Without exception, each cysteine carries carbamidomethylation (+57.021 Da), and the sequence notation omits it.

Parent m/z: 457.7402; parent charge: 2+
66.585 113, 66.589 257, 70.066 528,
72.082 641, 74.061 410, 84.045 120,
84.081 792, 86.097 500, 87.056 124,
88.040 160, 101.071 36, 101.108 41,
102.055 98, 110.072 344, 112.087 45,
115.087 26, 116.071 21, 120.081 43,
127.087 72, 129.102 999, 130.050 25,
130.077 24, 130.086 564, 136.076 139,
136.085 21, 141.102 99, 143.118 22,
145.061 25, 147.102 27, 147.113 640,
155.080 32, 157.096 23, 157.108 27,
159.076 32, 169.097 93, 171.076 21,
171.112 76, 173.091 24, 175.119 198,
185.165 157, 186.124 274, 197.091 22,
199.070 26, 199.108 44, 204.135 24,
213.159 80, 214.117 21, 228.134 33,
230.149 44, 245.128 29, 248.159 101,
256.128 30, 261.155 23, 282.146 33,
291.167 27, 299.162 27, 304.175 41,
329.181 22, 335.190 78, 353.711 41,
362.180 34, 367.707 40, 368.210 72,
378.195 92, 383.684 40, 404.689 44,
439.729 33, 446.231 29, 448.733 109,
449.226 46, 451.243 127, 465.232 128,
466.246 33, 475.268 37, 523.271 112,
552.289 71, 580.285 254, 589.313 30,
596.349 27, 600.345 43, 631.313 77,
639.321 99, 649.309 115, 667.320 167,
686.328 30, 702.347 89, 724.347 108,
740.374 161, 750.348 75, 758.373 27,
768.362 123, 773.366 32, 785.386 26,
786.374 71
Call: RFFESTK (99%)
Calculated mass: 913.4658 Da
Error: +0.1 ppm
Share of listed intensity explained: 48%
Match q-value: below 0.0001
From protein: Terpene synthase (MXAN_6247, Q1CYZ7)
Species: Myxococcus xanthus
Neutral mass: 913.466 Da
Order not fixed by the main ion series: none
Ions assigned: 147.113 is y1+, 248.159 is y2+, 335.190 is y3+, 758.373 is y6+, 304.175 is b2+, 451.243 is b3+, 580.285 is b4+, 667.320 is b5+, 768.362 is b6+, 129.102 is y1-H2O+, 130.086 is y1-NH3+, 230.149 is y2-H2O+, 649.309 is b5-H2O+, 750.348 is b6-H2O+, 552.289 is a4+, 639.321 is a5+, 740.374 is a6+, 448.733 is precursor-H2O++, 449.226 is precursor-NH3++, 74.061 is imm(T), 84.045 is imm(E-H2O), 84.081 is imm(K-NH3), 101.108 is imm(K), 102.055 is imm(E), 112.087 is imm(R-NH3), 120.081 is imm(F)

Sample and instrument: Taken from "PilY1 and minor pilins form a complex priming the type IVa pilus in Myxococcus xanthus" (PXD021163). The sample under study is from Myxococcus xanthus DK 1622. Sample details: strain: DK1622 derivative. The peptides come from proteins digested with trypsin. The mass spectrometer was Q Exactive.